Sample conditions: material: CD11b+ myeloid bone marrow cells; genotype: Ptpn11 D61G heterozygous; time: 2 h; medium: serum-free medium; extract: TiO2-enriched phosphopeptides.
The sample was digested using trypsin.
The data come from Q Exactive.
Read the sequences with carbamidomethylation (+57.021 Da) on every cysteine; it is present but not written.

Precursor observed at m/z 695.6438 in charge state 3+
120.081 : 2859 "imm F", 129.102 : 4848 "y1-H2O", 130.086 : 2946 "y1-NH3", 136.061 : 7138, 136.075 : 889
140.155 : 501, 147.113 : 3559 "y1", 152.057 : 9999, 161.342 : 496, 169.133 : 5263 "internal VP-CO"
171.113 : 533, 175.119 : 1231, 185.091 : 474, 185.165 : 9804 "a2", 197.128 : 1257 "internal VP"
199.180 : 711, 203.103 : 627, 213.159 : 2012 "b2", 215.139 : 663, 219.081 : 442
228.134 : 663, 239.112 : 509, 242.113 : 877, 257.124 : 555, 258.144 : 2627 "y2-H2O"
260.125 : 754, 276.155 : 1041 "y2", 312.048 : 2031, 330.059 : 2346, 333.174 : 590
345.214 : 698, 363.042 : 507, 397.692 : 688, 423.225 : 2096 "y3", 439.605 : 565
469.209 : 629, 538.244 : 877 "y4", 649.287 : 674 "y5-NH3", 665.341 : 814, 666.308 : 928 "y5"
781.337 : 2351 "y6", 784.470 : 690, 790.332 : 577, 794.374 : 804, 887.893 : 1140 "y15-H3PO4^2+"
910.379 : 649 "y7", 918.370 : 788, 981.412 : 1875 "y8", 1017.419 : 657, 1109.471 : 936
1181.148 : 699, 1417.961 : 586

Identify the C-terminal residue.
It is lysine (K).

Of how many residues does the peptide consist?
It has 17 residues.

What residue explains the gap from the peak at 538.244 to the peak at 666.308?
A gap of 128.064 fits glutamine (Q), residue mass 128.059.

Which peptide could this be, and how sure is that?
LVPVERNS[Phospho]EAEDQDFEK (confidence 99%)